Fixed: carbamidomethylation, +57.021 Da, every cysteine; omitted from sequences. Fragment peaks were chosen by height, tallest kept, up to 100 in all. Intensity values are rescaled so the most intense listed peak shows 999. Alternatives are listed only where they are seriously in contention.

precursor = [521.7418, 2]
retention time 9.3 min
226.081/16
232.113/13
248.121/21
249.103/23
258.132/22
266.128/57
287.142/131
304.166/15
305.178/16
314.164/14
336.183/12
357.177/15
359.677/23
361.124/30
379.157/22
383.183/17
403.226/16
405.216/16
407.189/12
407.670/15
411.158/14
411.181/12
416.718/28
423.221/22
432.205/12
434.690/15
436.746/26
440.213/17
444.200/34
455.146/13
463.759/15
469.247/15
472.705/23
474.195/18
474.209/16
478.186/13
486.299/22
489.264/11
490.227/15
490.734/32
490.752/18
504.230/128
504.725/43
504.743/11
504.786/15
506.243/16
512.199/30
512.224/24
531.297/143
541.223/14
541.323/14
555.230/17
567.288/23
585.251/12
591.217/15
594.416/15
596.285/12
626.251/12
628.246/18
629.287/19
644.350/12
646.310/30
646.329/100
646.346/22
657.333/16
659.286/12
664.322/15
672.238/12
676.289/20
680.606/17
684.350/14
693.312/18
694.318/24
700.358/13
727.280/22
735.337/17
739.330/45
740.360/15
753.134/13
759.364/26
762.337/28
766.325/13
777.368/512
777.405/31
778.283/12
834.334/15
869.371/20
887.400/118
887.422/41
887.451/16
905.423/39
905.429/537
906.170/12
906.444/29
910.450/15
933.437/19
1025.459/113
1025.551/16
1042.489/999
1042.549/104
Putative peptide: HQMDNIER (0.99)
Modifications: none | Calculated mass: 1041.4662 Da | Explained intensity: 49% | Measured neutral mass: 1041.469 Da
Labelled peaks: 304.166 y2 +ER; 531.297 y4 +NI; 646.329 y5 +D; 777.368 y6 +M; 905.423 y7 +Q; 266.128 b2 +HQ; 512.199 b4 +MD; 626.251 b5 +N; 739.330 b6 +I; 434.690 b7(2+) +E; 287.142 y2-NH3; 759.364 y6-H2O; 887.422 y7-H2O; 248.121 b2-H2O; 249.103 b2-NH3; 379.157 b3-H2O; 1042.489 precursor; 361.124 internal MDN; 474.209 internal MDNI

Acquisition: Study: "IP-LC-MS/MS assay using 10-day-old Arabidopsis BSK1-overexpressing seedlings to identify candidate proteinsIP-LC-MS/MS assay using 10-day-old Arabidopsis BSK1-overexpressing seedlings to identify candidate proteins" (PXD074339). This one is from Arabidopsis thaliana. Sample details: material: seedlings; time: 10 days; extract: anti-GFP immunoprecipitation. The peptides result from digestion with trypsin. Mass spectrometer timsTOF Pro, fragmentation CID.